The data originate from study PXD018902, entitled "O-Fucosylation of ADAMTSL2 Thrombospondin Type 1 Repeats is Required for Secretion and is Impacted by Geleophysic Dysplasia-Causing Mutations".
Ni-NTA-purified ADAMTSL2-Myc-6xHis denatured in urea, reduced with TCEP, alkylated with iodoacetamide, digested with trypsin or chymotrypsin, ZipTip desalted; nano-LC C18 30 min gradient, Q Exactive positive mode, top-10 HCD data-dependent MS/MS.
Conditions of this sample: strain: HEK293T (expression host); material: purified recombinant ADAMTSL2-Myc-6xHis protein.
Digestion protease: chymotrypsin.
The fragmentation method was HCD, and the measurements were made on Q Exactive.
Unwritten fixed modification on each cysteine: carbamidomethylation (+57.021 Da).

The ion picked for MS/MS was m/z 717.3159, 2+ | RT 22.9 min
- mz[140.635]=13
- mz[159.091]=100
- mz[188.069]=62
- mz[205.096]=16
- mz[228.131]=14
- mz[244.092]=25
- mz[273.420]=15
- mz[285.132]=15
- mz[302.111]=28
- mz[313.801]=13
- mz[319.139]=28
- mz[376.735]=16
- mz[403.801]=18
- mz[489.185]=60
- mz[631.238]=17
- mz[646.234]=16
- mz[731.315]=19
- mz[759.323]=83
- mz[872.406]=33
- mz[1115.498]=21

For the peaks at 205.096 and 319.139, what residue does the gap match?
Delta = 114.043; match: asparagine (N) (residue mass 114.043).

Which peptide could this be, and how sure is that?
HFCGGSLINENW
Confidence in the match: 99%
Could also be: none close

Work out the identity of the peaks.
159.091 [imm(W)]; 205.096 [y1+]; 244.092 [int. NE]; 285.132 [b2+]; 302.111 [y2-NH3+]; 319.139 [y2+]; 646.234 [b6+]; 759.323 [b7+]; 872.406 [b8+]; 1115.498 [b10+]

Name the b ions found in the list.
b2, b6, b7, b8 and b10.

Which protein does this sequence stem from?
Chymotrypsinogen A (P00766, Bos taurus), residues 40 to 51.

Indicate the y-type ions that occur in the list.
y1 and y2.

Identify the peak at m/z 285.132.
Assignment for m/z 285.132: b2+, i.e. the first 2 residues (HF), charge 1+.